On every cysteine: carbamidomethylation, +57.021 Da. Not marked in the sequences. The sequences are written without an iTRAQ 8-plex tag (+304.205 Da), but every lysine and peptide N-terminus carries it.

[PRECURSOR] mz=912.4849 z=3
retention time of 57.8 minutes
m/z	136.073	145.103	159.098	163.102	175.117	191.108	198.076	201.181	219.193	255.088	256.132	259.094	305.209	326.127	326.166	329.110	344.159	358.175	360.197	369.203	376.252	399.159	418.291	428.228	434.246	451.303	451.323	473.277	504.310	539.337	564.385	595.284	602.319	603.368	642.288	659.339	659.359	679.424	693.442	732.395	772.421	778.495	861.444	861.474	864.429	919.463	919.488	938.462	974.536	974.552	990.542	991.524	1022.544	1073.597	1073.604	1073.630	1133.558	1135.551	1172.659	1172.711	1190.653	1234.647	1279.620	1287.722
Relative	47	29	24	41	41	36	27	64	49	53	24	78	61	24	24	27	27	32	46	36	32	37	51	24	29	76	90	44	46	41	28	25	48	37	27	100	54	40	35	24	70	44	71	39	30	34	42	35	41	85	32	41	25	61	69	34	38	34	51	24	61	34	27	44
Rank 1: AQVEELVVDEESLAFLGEIGQR 99%
PTMs: only the fixed ones
Monoisotopic mass: 2734.4332 Da
Precursor mass error: -0.1 ppm
Matched intensity: 34%
Bonds covered: 16 of 21
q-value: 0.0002
Order not shown by the fragments: V8-D9, S12-L13, G20-Q21
Peaks accounted for: 175.117: y1, 305.209: whole tag, 360.197: y3, 376.252: b1, 473.277: y4, 504.310: b2, 602.319: y5, 603.368: b3, 659.339: y6, 772.421: y7, 861.474: b5, 919.488: y8, 974.552: b6, 990.542: y9, 1073.604: b7, 1172.659: y11-H2O, 1190.653: y11, 1287.722: b9

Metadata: Sample: Arachis hypogaea. The sample: run type: fraction series; material: shell; extract: high-pH reversed-phase peptide fraction; itraq channels: mixed treatment conditions. The digestion used trypsin. Instrument = TripleTOF 5600.